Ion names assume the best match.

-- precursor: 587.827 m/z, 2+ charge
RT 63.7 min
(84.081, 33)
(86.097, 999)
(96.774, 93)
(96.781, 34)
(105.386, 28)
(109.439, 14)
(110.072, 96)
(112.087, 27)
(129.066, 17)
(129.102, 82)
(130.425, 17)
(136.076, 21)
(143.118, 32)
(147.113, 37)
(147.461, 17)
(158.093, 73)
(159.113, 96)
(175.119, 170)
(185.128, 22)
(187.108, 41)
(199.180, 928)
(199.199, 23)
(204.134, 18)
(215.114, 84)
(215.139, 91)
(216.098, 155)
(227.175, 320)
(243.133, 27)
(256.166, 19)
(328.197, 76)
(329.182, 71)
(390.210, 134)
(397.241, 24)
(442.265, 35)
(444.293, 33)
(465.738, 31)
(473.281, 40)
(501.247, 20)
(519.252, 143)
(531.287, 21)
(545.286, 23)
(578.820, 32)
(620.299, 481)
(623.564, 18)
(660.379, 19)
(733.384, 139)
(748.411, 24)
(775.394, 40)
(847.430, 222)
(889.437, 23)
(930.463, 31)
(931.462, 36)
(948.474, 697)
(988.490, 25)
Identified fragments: 175.119 = y1+, 390.210 = y4+, 519.252 = y5+, 620.299 = y6+, 733.384 = y7+, 847.430 = y8+, 948.474 = y9+, 531.287 = y10++, 227.175 = b2+, 442.265 = b4+, 158.093 = y1-NH3+, 930.463 = y9-H2O+, 465.738 = y9-H2O++, 199.180 = a2+, 578.820 = parent-H2O++, 129.066 = int(GA), 215.139 = int(IT), 216.098 = int(TN), 329.182 = int(ITN), 86.097 = L/I immonium, 112.087 = R-NH3 immonium, 931.462 = y9-H2O+ M+1
Putative peptide: IITNLTEGASR (near certain, 99%)
PTMs: none | Molecular formula: C49H87N15O18 | Calculated monoisotopic mass: 1173.6354 Da | Share of listed intensity explained: 80% | Cleavages seen: 8 of 10 | Organism: Escherichia coli

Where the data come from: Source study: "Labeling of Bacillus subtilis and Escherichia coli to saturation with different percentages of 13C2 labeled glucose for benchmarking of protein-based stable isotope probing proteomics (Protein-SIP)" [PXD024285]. The study covers Escherichia coli and Bacillus subtilis subsp. subtilis 6051-HGW. Conditions of this sample: strain: K12; material: cells; medium: M9 minimal medium with glucose; treatment: glucose-2-13C labeling; dose: 0% 13C2 glucose (natural abundance). Proteins were proteolysed with trypsin. The measurements used Q Exactive Plus as the mass spectrometer and HCD for fragmentation.